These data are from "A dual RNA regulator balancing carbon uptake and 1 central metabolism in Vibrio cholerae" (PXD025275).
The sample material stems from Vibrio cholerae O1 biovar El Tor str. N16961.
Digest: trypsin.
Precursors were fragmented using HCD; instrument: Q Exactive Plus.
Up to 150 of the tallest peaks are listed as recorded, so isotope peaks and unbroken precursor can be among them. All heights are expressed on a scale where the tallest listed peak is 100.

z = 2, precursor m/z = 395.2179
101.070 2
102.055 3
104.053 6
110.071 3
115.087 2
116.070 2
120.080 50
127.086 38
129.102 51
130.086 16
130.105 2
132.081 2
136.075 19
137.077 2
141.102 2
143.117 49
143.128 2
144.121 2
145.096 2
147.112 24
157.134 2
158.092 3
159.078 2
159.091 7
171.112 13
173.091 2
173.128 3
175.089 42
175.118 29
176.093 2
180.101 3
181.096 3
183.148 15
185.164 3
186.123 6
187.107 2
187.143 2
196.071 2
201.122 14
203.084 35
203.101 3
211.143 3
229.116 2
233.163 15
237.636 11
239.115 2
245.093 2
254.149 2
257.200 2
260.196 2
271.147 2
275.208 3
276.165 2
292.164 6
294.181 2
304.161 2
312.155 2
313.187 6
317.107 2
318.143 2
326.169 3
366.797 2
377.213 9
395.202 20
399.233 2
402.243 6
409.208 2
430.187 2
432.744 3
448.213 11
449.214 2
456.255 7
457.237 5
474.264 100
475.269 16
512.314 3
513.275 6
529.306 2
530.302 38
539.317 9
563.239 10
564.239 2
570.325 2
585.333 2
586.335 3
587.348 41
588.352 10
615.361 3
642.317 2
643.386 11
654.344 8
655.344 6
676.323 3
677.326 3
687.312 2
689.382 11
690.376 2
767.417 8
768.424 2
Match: AMLPTTR (99%)
Elemental formula: C33H60N10O10S
Matched intensity: 35%
Cleavages seen: 5 of 6
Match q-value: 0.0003
Neutral mass: 788.421 Da
Residues whose order the peaks leave open: A1-M2
Assigned peaks: 104.053: M immonium, 158.092: y1-NH3, 175.089: a2, 175.118: y1, 176.093: a2 iso1, 203.084: b2, 237.636: y4^2, 276.165: y2, 294.181: y5^2, 377.213: y3, 456.255: y4-H2O, 457.237: y4-NH3, 474.264: y4, 475.269: y4 iso1, 570.325: y5-NH3, 587.348: y5, 588.352: y5 iso1